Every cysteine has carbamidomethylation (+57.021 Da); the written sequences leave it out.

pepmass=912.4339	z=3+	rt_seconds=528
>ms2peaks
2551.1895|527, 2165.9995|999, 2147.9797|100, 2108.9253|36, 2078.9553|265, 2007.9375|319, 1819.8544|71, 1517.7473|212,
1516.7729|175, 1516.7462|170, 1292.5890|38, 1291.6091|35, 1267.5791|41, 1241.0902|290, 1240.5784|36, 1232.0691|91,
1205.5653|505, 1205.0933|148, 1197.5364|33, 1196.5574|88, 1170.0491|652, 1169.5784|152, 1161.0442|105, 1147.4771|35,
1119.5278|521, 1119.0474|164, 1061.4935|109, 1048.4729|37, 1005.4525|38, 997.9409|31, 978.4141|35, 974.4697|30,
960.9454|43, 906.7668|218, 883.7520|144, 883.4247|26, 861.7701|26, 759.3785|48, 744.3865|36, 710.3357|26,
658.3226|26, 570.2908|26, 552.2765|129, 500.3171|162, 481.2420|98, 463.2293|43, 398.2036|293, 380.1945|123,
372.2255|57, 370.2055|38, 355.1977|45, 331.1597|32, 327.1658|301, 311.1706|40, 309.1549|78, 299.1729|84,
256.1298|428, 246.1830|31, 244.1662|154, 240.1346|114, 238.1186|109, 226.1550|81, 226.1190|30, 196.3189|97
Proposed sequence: SPAAATASASTSSEPKTESTEEDKQPK
How sure: 99%
Formula: C111H183N31O49
Theoretical neutral mass: 2734.2781 Da
Explained intensity: 64%
Cleavages seen: 18 of 26
Protein: Serine/threonine-protein phosphatase 2A activator (SMACR_03446, A0A8S8ZVF7)
Measured neutral mass: 2734.280 Da
Peak annotations:
y20 2166.00
y25 2551.19
b3 256.13
y18 2007.94
b4 327.17
b5 398.20
y19 2078.96
precursor-NH3+++ 906.77
y13 isotope 1517.75
y13 1516.75
y4 500.32
y2 244.17
b7-H2O 552.28
b5-H2O 380.19
internal PAA 240.13
b3-H2O 238.12
y9 1061.49
y22-NH3++ 1161.04
y20-H2O 2147.98
b6-H2O 481.24
y24-NH3++ 1232.07
y23-NH3++ 1196.56
y5-H2O++ 299.17
y2-H2O 226.16
b4-H2O 309.15
y16 1819.85
y3 372.23
y3-NH3 355.20
y17++ 960.95
y25-NH3++ 1267.58
internal PAAA 311.17
a5 370.21
y24++ 1240.58
y6 744.39
y11 1291.61
internal ATAS 331.16
y8 974.47
internal QP 226.12
y26+++ 883.42
b7 570.29
b9-H2O 710.34

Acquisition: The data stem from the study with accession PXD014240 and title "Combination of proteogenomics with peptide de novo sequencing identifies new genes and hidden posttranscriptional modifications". Sampled organism(s): Sordaria macrospora. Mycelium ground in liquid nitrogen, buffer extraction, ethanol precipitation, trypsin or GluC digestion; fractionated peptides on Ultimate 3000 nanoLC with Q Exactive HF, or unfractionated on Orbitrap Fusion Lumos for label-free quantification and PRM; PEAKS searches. Sample details: strain: R19027 (wild type); genotype: wild type; genome: PRJNA391581; material: mycelium; time: 7 days; medium: BMM liquid medium; method: trypsin digestion, pH 8. The protein sample was treated with trypsin for digestion.